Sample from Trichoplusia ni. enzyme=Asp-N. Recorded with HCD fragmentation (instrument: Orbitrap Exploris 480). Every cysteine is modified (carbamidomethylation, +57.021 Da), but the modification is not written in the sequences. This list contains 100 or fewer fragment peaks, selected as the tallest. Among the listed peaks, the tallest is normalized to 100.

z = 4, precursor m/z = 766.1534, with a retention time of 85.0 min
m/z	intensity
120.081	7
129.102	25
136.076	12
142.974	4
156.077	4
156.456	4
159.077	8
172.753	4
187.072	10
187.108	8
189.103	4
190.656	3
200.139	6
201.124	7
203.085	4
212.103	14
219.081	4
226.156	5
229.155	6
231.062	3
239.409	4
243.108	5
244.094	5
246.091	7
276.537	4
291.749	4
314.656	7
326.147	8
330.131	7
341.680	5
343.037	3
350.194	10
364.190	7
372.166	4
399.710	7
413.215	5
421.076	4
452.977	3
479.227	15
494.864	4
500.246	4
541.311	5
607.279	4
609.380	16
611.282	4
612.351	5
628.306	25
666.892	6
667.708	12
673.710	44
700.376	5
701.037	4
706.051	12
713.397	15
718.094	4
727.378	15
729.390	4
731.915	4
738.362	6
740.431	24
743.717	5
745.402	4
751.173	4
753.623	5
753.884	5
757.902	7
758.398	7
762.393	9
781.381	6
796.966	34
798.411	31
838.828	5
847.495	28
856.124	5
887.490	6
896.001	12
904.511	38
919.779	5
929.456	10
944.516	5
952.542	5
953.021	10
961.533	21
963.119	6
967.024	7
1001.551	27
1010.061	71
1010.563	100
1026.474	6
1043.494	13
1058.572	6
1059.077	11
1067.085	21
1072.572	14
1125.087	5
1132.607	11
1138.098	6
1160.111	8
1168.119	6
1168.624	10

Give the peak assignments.
immonium F 120.081; a2 159.077; b2 187.072; int AK 200.139; int AM 203.085; int NP 212.103; int NQ 243.108; int MN 246.091; b6^2+ 314.656; int NPN 326.147; b7^2+ 364.190; b8^2+ 399.710; int NQVA 413.215; b5 500.246; y10^2+ 609.380; b6-NH3 611.282; b6 628.306; y11^2+ 666.892; y17^3+ 673.710; b7 727.378; y12-NH3^2+ 731.915; y12^2+ 740.431; b8-NH3 781.381; y13^2+ 796.966; b8 798.411; y14^2+ 847.495; y15-NH3^2+ 896.001; y15^2+ 904.511; b9 929.456; y16-H2O^2+ 952.542; y16-NH3^2+ 953.021; y16^2+ 961.533; y17-NH3^2+ 1001.551; y17^2+ 1010.061; y17^2+ M+1 1010.563; b10-NH3 1026.474; b10 1043.494; y18-NH3^2+ 1058.572; y18-NH3^2+ M+1 1059.077; y18^2+ 1067.085; y19^2+ 1132.607; y20^2+ 1168.119; y20^2+ M+1 1168.624

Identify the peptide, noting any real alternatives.
DAAKNQVAMNPNNTIFDAKRLIGRKFE [confident]

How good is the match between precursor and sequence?
m/z (calc) = 766.1555; error = -2.7 ppm.

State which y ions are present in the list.
y10, y11, y12, y13, y14, y15, y16, y17, y18, y19 and y20.